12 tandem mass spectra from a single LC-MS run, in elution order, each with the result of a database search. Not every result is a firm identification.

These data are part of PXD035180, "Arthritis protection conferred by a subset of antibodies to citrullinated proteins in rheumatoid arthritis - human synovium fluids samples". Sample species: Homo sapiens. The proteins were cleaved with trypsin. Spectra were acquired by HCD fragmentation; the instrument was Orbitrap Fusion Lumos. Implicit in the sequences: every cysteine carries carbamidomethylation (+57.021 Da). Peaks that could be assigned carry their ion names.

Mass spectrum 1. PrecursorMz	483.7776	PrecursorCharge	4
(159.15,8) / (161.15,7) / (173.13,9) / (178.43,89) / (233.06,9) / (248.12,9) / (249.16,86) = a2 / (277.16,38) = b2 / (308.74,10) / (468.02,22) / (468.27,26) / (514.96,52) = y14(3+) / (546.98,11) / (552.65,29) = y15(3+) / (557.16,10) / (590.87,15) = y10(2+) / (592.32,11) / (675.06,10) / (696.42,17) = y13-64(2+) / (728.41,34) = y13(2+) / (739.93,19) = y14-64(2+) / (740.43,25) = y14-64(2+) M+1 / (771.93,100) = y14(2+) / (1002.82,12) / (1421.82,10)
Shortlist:
#1 IYISGM(+15.99)APRPSLAKKQR | 90%
Theoretical neutral mass: 1931.0775 Da
Intensity explained: 62%
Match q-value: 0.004
Neutral mass: 1931.081 Da

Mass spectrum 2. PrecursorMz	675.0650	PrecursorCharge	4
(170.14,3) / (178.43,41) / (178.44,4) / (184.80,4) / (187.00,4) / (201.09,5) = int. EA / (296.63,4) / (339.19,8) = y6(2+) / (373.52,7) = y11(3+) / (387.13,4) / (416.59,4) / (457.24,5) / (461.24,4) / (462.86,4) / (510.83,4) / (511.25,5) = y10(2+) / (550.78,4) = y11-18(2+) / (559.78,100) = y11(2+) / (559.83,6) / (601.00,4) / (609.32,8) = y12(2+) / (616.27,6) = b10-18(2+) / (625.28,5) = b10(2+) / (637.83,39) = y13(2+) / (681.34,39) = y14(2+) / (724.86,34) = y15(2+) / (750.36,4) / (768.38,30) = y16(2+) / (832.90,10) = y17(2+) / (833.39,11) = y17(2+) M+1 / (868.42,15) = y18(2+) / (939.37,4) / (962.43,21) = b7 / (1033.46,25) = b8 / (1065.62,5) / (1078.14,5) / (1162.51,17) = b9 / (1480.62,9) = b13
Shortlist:
#1 KYTYNYEAESSSGVPGTADSRSATR | 90%
Theoretical neutral mass: 2696.2314 Da
Intensity explained: 78%
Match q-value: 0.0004
Neutral mass: 2696.231 Da

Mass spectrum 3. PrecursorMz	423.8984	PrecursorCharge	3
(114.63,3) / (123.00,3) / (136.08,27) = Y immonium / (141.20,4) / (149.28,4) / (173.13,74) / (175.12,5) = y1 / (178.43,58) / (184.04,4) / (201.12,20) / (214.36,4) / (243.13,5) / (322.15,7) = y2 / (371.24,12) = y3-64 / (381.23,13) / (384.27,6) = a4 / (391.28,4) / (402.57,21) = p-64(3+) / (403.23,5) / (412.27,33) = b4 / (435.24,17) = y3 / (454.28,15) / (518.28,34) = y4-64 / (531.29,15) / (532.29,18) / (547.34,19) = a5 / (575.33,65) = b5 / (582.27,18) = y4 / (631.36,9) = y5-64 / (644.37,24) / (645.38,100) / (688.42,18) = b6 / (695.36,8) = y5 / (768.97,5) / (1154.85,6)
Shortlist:
#1 RLAAYLM(+15.99)LM(+15.99)R | 99%
Theoretical neutral mass: 1268.6733 Da
Intensity explained: 44%
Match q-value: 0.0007
Neutral mass: 1268.673 Da

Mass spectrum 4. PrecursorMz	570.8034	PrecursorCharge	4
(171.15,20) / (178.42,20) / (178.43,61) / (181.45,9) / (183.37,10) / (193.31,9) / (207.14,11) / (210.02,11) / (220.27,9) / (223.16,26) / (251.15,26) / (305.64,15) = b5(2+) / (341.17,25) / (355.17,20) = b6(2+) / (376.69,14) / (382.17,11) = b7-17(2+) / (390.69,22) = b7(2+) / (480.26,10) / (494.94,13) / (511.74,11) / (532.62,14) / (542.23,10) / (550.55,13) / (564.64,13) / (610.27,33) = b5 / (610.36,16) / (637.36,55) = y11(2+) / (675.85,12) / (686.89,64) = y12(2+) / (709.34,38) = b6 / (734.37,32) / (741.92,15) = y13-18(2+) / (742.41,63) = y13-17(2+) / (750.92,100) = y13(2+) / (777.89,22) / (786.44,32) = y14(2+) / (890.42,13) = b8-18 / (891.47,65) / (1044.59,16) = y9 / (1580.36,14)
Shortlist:
#1 NKYGM(+15.99)VAQVTQTLKLEDTPK | 90%
Theoretical neutral mass: 2279.1831 Da
Intensity explained: 50%
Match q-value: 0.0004
Neutral mass: 2279.184 Da

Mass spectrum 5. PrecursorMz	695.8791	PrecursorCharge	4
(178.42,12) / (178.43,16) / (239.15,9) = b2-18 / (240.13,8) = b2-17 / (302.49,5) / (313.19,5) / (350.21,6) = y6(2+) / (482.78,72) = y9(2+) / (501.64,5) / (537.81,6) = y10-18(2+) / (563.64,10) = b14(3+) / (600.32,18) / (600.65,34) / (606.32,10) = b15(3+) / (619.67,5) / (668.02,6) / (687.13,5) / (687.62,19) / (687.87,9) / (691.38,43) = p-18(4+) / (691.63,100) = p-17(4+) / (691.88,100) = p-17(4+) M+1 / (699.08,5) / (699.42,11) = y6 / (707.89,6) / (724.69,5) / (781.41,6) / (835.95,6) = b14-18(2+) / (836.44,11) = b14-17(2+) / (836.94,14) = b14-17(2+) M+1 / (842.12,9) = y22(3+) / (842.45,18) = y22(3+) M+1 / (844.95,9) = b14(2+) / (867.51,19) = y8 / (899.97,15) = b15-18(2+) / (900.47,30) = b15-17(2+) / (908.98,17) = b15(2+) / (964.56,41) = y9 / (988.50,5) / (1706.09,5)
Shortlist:
#1 QKFQSVFTVTRQTHQPPAPNSLIR | 60%
Neutral mass: 2779.487 Da

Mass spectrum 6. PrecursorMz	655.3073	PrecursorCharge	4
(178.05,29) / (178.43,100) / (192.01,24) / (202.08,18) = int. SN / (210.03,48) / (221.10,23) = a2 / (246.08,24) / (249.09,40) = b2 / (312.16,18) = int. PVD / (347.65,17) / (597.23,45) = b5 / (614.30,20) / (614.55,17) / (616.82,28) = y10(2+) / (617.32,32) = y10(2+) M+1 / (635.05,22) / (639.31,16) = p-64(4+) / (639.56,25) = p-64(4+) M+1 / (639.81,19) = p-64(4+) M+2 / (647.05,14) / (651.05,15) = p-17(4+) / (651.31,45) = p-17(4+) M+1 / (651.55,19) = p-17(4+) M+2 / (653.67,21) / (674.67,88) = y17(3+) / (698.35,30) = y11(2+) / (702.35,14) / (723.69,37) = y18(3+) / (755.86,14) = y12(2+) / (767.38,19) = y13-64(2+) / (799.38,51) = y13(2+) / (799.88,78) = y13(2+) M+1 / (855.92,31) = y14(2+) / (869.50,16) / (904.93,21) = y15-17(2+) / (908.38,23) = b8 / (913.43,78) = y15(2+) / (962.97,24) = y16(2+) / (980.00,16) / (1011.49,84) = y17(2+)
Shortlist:
#1 M(+15.99)TSNFPVDLSDYPKSLHM(+15.99)YANR | 90%
Theoretical neutral mass: 2617.1941 Da
Intensity explained: 71%
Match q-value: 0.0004
Neutral mass: 2617.200 Da

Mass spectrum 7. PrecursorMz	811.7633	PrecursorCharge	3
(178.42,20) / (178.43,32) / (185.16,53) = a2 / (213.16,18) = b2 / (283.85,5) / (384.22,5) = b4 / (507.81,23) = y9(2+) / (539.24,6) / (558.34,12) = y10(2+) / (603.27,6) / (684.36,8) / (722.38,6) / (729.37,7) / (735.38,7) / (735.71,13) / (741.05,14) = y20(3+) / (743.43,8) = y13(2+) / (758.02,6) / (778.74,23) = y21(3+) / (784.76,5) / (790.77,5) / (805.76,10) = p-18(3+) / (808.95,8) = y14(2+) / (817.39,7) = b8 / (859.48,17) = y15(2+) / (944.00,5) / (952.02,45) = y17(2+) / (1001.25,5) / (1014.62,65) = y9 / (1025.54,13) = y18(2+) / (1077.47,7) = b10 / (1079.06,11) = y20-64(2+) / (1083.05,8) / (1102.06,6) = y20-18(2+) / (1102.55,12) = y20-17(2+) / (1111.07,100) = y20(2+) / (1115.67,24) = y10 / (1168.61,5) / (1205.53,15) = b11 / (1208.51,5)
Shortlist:
#1 VIGNM(+15.99)GQTMEQLTPELKSSILK | 90%
Theoretical neutral mass: 2432.2655 Da
Intensity explained: 76%
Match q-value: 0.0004
Neutral mass: 2432.268 Da

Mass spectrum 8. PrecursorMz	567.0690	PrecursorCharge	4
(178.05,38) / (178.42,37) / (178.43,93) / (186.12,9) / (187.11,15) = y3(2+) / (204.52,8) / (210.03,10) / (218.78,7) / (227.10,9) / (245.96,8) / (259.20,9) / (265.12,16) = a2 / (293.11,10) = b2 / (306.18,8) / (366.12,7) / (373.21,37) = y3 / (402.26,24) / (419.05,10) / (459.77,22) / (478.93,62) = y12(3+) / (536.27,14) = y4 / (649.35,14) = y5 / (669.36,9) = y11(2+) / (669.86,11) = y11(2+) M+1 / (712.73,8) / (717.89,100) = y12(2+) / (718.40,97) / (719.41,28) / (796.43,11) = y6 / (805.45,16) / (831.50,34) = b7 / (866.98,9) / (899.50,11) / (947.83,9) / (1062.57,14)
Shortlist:
#1 YELKLAIPEGKQVFLYPEK | 90%
Theoretical neutral mass: 2264.2457 Da
Intensity explained: 40%
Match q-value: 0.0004
Neutral mass: 2264.247 Da

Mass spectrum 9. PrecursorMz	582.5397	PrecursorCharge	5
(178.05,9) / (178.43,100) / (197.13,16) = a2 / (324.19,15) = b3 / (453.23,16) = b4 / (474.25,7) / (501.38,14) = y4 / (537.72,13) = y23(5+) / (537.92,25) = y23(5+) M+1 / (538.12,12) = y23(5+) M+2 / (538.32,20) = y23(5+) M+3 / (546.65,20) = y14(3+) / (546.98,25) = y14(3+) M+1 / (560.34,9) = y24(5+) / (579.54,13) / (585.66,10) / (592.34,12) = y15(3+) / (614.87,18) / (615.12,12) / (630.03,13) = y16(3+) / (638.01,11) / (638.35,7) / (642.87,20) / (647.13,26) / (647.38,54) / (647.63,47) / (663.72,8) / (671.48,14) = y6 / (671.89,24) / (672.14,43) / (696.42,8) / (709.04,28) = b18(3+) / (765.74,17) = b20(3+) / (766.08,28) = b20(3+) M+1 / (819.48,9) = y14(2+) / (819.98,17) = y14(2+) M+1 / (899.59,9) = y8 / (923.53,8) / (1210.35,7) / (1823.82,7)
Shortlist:
#1 (-17.03)-QLVEIEKVVLHPNYHQVDIGLIKLK | 90%
Theoretical neutral mass: 2907.6586 Da
Intensity explained: 43%
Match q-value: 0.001
Neutral mass: 2907.662 Da

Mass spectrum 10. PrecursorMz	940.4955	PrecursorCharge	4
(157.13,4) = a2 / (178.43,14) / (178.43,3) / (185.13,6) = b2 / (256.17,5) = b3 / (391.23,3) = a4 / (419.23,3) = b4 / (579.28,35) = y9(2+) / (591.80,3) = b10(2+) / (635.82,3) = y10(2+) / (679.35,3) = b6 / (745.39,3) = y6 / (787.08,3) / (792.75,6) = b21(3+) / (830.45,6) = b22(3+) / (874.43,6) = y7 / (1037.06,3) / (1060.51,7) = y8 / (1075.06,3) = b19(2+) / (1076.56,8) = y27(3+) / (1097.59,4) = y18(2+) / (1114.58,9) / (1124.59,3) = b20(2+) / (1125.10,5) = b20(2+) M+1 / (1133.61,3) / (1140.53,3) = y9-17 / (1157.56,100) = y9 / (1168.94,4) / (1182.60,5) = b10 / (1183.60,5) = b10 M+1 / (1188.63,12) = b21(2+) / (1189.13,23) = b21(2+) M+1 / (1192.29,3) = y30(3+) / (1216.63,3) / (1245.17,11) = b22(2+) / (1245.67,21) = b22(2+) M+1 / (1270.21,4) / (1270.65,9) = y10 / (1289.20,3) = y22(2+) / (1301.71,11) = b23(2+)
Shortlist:
#1 LAAYLM(+15.99)LM(+15.99)RSPSQADINKIVQILPWEQNEQVK | 90%
Theoretical neutral mass: 3757.9535 Da
Intensity explained: 88%
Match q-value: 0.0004
Neutral mass: 3757.953 Da

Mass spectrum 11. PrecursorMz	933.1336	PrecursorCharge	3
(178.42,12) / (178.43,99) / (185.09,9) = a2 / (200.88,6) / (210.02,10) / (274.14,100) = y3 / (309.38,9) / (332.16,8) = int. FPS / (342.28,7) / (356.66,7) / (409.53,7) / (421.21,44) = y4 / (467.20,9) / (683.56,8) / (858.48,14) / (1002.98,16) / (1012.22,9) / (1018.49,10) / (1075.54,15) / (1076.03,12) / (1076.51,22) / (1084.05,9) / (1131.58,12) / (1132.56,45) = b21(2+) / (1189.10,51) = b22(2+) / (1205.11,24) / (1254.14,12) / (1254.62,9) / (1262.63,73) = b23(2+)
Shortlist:
#1 DPKKGHIYQGSEADSVFSGFLIFPSA | 60%
Neutral mass: 2796.379 Da

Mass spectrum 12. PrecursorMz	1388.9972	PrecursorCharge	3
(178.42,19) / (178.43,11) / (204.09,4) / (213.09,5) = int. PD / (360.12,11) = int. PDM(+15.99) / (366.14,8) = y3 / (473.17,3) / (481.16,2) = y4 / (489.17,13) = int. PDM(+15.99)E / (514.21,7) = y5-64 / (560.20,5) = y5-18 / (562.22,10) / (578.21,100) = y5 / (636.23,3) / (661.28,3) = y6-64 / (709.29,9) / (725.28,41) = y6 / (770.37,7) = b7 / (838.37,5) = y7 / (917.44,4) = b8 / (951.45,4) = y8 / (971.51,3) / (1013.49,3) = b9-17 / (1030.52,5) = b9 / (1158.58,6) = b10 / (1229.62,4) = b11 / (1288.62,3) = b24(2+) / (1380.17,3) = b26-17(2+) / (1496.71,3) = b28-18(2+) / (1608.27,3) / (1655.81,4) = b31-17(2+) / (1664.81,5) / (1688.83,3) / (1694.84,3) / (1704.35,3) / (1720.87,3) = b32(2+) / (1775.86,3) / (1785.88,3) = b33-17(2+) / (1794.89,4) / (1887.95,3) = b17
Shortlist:
#1 LEQGENVFLQATDKNSLLGM(+15.99)EGANSIFSGFLLFPDM(+15.99)EA | 90%
Theoretical neutral mass: 4163.9708 Da
Intensity explained: 75%
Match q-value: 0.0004
Neutral mass: 4163.970 Da